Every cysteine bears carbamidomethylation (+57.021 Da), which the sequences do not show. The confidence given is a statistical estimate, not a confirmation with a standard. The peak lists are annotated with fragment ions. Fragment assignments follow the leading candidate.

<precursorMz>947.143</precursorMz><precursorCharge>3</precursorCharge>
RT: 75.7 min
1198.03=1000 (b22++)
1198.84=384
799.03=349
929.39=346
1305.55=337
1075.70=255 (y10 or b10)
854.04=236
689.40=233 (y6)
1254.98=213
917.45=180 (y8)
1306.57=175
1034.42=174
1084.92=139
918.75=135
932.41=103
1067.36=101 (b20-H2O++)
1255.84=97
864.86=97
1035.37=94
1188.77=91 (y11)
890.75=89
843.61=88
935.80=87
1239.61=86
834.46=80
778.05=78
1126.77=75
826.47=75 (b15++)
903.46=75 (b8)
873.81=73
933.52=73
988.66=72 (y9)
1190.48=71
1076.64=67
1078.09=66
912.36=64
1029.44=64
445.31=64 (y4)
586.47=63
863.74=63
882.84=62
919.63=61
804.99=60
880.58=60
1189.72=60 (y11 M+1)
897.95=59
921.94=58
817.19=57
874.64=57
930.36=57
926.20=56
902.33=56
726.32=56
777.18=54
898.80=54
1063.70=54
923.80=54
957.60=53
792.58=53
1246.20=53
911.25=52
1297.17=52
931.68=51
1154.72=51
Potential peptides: {"FNEEAAKLGDVNVYTISADLPFAQAR": 0.90}
Elemental formula: C127H195N33O41
Theoretical neutral mass: 2838.4188 Da
Matched intensity: 29%
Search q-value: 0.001
Protein's organism: Bacillus subtilis

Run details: This sample is of Bacillus subtilis subsp. subtilis str. 168 origin. Conditions of this sample: strain: 168 trp+; material: cells (intracellular proteins); extract: Arg-C digest; method: LTQ Orbitrap Elite, CID. For these spectra the fragmentation method was CID. The fragment scans are low resolution (about ±0.5 m/z).